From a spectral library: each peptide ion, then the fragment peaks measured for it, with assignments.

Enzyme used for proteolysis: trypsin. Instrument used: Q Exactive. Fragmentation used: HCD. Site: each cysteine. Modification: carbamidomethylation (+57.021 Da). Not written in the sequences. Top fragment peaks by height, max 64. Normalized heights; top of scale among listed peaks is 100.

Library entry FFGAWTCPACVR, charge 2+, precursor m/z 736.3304
115.0863	7	?
120.0805	100	Imm-F
129.1021	17	?
130.0649	7	?
136.0750	18	?
143.1176	13	?
147.1124	11	?
157.1329	9	?
159.0911	24	Imm-W
169.1326	7	?
171.1119	15	?
173.1278	7	?
175.1184	28	y1
185.1279	7	?
185.1639	11	?
197.1276	7	?
199.1798	7	?
200.1385	7	?
201.1226	10	?
213.1585	16	?
215.1381	8	?
228.1327	8	?
240.1336	8	?
243.1330	7	?
244.1283	6	?
244.1645	34	?
267.1482	59	a2
272.1703	7	?
276.1345	8	FGA internal
285.1553	9	?
295.1428	27	b2
315.1427	7	GAW internal
352.1639	56	b3
395.2068	13	a4
423.2010	16	b4
434.2177	10	y3
462.2116	7	FGAW internal
581.2812	9	?
602.3056	58	y5
608.2999	9	?
685.3661	7	?
727.3726	7	?
746.3857	10	?
758.3822	12	?
762.3348	54	y6
815.3910	7	?
831.4536	20	?
859.4491	7	?
863.3819	87	y7
873.4388	7	?
874.4526	10	?
875.4843	7	?
927.5063	10	?
928.4966	7	?
946.4902	15	?
994.5111	7	?
1049.4594	65	y8
1051.4480	7	?
1060.5730	7	?
1075.5326	13	?
1120.5016	12	y9
1161.6311	9	?
1177.5177	56	y10
1227.5957	14	?
Match confidence: confident, 99%

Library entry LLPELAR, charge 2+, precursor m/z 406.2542
65.0341	1	?
65.0372	3	?
70.0656	36	Imm-P
72.0813	13	?
74.0605	3	?
84.0810	7	?
86.0967	90	Imm-L/I
87.0793	1	?
88.0396	3	?
96.7748	6	?
101.0711	1	?
102.0547	1	Imm-E
104.0164	1	?
110.0711	2	?
112.0868	1	Imm-R-NH3
120.0805	11	?
129.1016	12	?
136.0753	7	?
138.0544	3	?
143.1174	6	?
147.1120	4	?
158.0913	1	y1-NH3
172.0784	4	?
175.1182	14	y1
183.1486	1	?
186.0217	1	?
199.1065	5	PE-CO internal
199.1606	1	?
199.1795	50	a2
200.0733	1	?
213.0680	8	?
213.1046	4	?
227.1013	7	PE internal
227.1740	14	b2
232.1393	1	?
233.1634	1	?
237.1221	2	?
246.1546	2	y2
256.2010	1	?
284.1641	1	y5-H2O++
288.2017	1	?
293.1698	100	y5++
326.1513	9	?
336.1543	1	?
340.1861	3	LPE internal
345.2230	12	?
349.7202	1	?
359.2381	15	y3
385.1487	3	?
385.2531	3	?
392.2153	1	?
397.2556	1	?
398.1583	1	?
442.2392	3	?
460.2482	17	?
488.2792	11	y4
529.3414	2	?
553.2933	3	?
558.3320	2	?
573.3326	2	?
585.3324	58	y5
588.2675	3	?
659.3085	1	?
698.4223	1	y6
Match confidence: confident, 99%

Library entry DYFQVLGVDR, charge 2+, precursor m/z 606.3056
84.0447	19	Imm-Q-NH3
84.0811	6	?
86.0967	100	Imm-L/I
96.7747	6	?
101.0710	17	Imm-Q
102.0550	6	?
104.0528	12	?
120.0805	65	Imm-F
129.0656	5	?
129.1017	6	?
136.0751	11	Imm-Y
143.1172	9	?
147.1123	7	?
165.1015	11	?
175.1182	29	y1
185.1640	18	VL-CO internal
186.0867	11	?
197.1277	5	?
213.1587	10	VL internal
231.0602	17	?
251.1014	87	a2
258.1440	6	?
270.1800	8	VLG internal
276.1320	45	FQ internal
279.0962	53	b2
290.1445	13	y2
302.0969	27	?
328.1494	5	?
375.2008	8	FQV internal
384.7192	7	y7-H2O++
389.2122	6	y3
420.2180	12	?
422.7317	6	?
426.1634	15	b3
443.1910	6	?
446.2335	64	y4
449.1649	8	?
456.2428	13	?
458.7472	6	y8-NH3++
474.2534	72	?
498.2955	8	?
526.2856	13	?
549.2805	20	?
554.2208	14	b4
559.3171	88	y5
587.3402	7	?
639.3682	21	?
644.3586	55	?
653.2874	8	b5
658.3849	70	y6
662.3620	25	?
731.4261	6	?
757.4408	20	?
761.4296	14	?
769.4174	15	y7-NH3
770.4097	21	?
786.4433	46	y7
827.4322	9	?
830.4933	13	?
844.4581	7	?
909.5026	6	?
933.5110	37	y8
955.4865	26	?
1000.5995	18	?
Match confidence: confident, 99%

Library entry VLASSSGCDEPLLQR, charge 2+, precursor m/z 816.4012
120.0799	16	?
129.1019	29	?
136.0751	34	?
159.0753	20	?
175.1182	64	y1
185.1639	68	a2
187.1433	34	?
210.0243	56	?
213.1587	100	b2
215.1384	32	?
244.0922	19	?
284.1950	34	b3
303.1758	41	y2
400.0633	29	?
402.0611	20	?
416.2603	26	y3
505.7648	50	?
506.2672	56	?
511.7872	23	?
535.2761	26	?
555.3223	59	?
564.3458	16	?
565.1246	21	?
590.2571	39	?
626.3942	84	y5
656.3669	44	?
673.3567	21	?
675.3412	20	?
684.3752	23	?
701.4061	20	?
702.3868	16	?
755.4462	42	?
763.8873	29	?
764.4018	36	?
783.4497	22	?
799.3884	16	?
807.3683	18	?
807.8785	20	?
812.4613	39	?
818.4247	26	?
854.4814	19	?
870.4659	29	y7
905.4659	31	?
913.4696	24	?
914.4733	25	?
929.9586	48	?
994.4883	39	?
1010.5232	27	?
1012.5346	22	?
1022.5748	70	?
1030.4973	23	y8
1059.0171	20	?
1067.5396	45	?
1068.5459	52	?
1071.5210	16	?
1087.5125	64	y9
1090.5477	25	?
1174.5460	54	y10
1230.5995	17	?
1231.6116	27	?
1232.6077	33	?
1261.5763	47	y11
1348.6091	47	y12
1419.6481	48	y13
Match confidence: confident, 99%